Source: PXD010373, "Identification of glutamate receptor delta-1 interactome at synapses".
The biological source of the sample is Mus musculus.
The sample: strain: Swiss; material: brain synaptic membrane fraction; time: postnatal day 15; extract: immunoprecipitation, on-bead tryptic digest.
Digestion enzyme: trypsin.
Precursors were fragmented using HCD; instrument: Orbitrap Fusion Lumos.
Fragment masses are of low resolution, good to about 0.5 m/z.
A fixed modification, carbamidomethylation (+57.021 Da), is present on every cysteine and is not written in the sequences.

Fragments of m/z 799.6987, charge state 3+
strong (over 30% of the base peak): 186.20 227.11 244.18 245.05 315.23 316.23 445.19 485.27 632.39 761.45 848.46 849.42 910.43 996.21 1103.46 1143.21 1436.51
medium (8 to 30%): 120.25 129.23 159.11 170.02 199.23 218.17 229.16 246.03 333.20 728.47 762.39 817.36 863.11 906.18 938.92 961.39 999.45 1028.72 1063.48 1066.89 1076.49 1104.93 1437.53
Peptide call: SALGPEDFMDEEDLSEFGIAPK
P(correct): 0.99
Formula: C105H157N23O39S | Calculated monoisotopic mass: 2396.0730 Da | Intensity explained: 48% | Bonds covered: 10 of 21 | Source protein: G patch domain-containing protein 1 (Gpatch1, Q9DBM1) | Location: 87-108 | Organism: Mus musculus | Neutral mass: 2396.074 Da
What each peak is: 120.25 imm. F; 159.11 b2; 227.11 y2-NH3; 244.18 y2; 315.23 y3; 485.27 y5; 632.39 y6; 761.45 y7; 817.36 b8; 848.46 y8; 849.42 y8 iso1; 961.39 y9; 1063.48 b10 or y19++; 1076.49 y10; 1436.51 b13; 1437.53 b13 iso1